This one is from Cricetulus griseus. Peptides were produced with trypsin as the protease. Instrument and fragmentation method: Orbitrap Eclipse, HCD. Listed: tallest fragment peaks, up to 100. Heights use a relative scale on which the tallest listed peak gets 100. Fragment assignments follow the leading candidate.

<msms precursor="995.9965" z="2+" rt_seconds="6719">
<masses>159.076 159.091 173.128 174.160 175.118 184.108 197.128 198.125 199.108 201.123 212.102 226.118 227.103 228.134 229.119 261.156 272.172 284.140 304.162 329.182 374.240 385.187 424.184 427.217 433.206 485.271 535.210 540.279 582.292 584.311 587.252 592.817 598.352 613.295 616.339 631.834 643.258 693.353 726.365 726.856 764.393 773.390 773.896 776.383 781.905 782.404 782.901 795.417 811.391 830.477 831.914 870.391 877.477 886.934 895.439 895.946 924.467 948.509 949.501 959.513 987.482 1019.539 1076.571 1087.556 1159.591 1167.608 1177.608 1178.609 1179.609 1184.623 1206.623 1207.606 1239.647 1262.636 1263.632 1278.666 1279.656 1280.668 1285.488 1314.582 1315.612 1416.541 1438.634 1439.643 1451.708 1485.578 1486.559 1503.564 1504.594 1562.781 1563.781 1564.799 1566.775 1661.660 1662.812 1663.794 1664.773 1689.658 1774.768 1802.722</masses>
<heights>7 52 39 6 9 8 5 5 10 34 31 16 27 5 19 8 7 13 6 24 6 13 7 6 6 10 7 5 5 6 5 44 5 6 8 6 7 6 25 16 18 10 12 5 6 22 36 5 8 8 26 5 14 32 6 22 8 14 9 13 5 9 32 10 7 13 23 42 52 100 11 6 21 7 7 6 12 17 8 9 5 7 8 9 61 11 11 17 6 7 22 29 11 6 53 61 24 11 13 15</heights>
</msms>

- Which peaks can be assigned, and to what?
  [(175.12, "y1"), (304.16, "y2"), (433.21, "y3"), (693.35, "y5"), (764.39, "y6"), (877.48, "y7"), (948.51, "y8"), (1019.54, "y9"), (1076.57, "y10"), (1239.65, "y11"), (1451.71, "y13"), (726.37, "y13 2+"), (1662.81, "y15"), (831.91, "y15 2+"), (895.95, "y16 2+"), (201.12, "b2"), (329.18, "b3"), (540.28, "b5"), (886.93, "y16-H2O 2+"), (173.13, "a2"), (987.48, "precursor-NH3 2+"), (424.18, "internal PNPD")]

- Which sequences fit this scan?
    TVQPNPDYGAAIAFLEER | 0.99

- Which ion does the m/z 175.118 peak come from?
  m/z 175.118 = y1; the last residue (R), charge 1+.

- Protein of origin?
  N-acyl-aliphatic-L-amino acid amidohydrolase (LOC100765707, A0A9J7FXR7), residues 24 to 41; the same sequence is also encoded elsewhere (other genes: 2).

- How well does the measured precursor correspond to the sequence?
  The mass error is -0.6 ppm, as the calculated m/z is 995.9971.

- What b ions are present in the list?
  b2, b3 and b5.